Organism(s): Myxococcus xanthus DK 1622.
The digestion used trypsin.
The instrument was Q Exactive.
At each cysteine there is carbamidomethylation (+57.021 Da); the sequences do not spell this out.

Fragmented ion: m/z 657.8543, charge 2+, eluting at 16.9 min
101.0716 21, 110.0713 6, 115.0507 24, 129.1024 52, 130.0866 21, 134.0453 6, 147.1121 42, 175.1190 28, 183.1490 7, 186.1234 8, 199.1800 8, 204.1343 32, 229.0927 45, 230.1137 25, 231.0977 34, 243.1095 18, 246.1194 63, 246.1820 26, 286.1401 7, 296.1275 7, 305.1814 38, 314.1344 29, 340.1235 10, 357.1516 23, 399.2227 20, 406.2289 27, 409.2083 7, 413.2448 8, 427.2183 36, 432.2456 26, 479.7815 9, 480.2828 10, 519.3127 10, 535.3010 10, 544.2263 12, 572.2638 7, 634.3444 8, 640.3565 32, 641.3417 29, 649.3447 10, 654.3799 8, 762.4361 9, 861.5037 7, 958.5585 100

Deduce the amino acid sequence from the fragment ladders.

The precursor at m/z 657.8543 with charge 2+ has a neutral mass of 1313.694 Da.

y ladder, read from the C-terminal end, beginning with water plus a proton (19.018):
y1 147.1121: +128.0943 = K
y2 204.1343: +57.0222 = G
y3 305.1814: +101.0471 = T
y4 406.2289: +101.0475 = T
y5 519.3127: +113.0838 = L/I
y6 634.3444: +115.0317 = D
y7 762.4361: +128.0917 = K
y8 861.5037: +99.0676 = V
y9 958.5585: +97.0548 = P
Delta mass, final y ion to intact peptide (MH+): 356.14 = residues left unassigned

b series (read from the N-terminus; start 1.007, a proton):
b? 115.0507: +114.0434 = perhaps N, or G + G
b? 229.0927: +114.0420 = N
b? 357.1516: +128.0589 = Q

From these steps alone: [gap 114.0434]NQPVKDLTTGK. Leu and Ile weigh the same, so both are written L.

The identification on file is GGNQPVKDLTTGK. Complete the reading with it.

114.0434: GG, 114.043 by calculation
The whole peptide comes to 1313.694 Da, against 1313.694 measured.

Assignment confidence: 99%
Assigned peaks:
101.0716 imm Q
115.0507 b2
129.1024 y1-H2O
130.0866 y1-NH3
147.1121 y1
186.1234 y2-H2O
204.1343 y2
229.0927 b3
243.1095 int. NQ
305.1814 y3
340.1235 b4-NH3
357.1516 b4
406.2289 y4
479.7815 y9²⁺
480.2828 y9²⁺ iso1
519.3127 y5
535.3010 y10-NH3²⁺
634.3444 y6
649.3447 prec-NH3²⁺
654.3799 int. PVKDLT
762.4361 y7
861.5037 y8
958.5585 y9